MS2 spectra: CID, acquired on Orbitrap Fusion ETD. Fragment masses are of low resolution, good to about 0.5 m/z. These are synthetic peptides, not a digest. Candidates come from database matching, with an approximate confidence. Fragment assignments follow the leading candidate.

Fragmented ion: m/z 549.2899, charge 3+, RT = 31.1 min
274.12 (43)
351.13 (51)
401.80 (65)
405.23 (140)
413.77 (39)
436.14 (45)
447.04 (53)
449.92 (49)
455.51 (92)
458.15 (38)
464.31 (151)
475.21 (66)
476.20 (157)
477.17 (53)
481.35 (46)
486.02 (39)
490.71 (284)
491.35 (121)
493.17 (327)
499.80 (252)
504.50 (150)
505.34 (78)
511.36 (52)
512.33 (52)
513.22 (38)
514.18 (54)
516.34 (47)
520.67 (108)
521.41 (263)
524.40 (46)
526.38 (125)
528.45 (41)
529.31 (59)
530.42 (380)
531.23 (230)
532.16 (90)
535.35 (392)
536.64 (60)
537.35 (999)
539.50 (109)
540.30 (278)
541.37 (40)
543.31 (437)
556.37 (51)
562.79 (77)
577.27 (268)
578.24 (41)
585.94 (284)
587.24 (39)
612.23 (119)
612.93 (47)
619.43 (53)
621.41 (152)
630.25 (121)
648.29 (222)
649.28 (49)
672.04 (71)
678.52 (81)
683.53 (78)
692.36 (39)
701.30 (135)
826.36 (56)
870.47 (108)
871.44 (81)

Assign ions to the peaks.
405.23 y3, 476.20 y4, 577.27 y5, 648.29 y6, 692.36 y14^2, 826.36 b8, 413.77 b8^2, 464.31 b9^2, 499.80 b10^2, 535.35 b11^2, 585.94 b12^2, 621.41 b13^2, 701.30 y7-H2O, 490.71 b10-H2O^2, 526.38 b11-H2O^2, 543.31 prec-H2O^3, 477.17 y4 isotope, 578.24 y5 isotope, 649.28 y6 isotope

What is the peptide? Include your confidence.
DFKLPPGATAATATER (confident)

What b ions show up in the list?
b8, b9, b10, b11, b12 and b13.